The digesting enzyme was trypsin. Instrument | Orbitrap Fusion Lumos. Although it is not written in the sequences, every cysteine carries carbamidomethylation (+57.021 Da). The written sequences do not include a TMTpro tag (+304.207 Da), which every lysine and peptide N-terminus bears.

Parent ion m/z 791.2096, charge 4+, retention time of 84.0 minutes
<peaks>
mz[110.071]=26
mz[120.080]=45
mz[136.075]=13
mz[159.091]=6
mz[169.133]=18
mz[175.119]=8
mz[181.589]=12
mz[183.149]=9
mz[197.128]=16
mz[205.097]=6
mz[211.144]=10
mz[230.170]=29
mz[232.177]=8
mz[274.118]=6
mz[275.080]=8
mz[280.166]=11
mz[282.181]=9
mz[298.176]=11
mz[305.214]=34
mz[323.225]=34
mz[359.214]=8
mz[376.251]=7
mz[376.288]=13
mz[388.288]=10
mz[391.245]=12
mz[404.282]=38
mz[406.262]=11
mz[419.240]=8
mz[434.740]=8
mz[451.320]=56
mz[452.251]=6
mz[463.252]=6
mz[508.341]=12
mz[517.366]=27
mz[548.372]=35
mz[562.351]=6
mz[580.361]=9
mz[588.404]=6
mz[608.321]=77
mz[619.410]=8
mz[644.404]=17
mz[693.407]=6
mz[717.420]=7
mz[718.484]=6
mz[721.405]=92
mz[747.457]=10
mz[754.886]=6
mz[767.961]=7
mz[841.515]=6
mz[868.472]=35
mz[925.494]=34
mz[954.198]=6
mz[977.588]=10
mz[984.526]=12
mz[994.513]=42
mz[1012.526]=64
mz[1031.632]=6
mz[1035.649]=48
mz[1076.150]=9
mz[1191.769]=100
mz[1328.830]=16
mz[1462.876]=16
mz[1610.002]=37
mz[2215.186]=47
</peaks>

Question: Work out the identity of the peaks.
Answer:
451.32,y_1 +K
548.37,y_2 +P
1191.77,y_5 +PNK
1328.83,y_6 +H
1610.00,y_9 +PLA
977.59,y_13^2
406.26,b_1 +T
608.32,b_3 +SD
721.41,b_4 +I
868.47,b_5 +F
925.49,b_6 +G
1012.53,b_7 +S
994.51,b_7-H2O
693.41,a_4
984.53,a_7
169.13,int. PV-CO
183.15,int. PL-CO
197.13,int. PV
205.10,int. FG
211.14,int. PL
280.17,int. PVT-H2O
282.18,int. APL
298.18,int. PVT
419.24,int. PLAH
644.40,int. PNK
110.07,imm. H
120.08,imm. F
305.21,tag ion

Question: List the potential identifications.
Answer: TSDIFGSPVTATAPLAHPNKPK
Estimated probability: 99%
Also possible: none

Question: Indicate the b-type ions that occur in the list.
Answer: b1, b3, b4, b5, b6 and b7.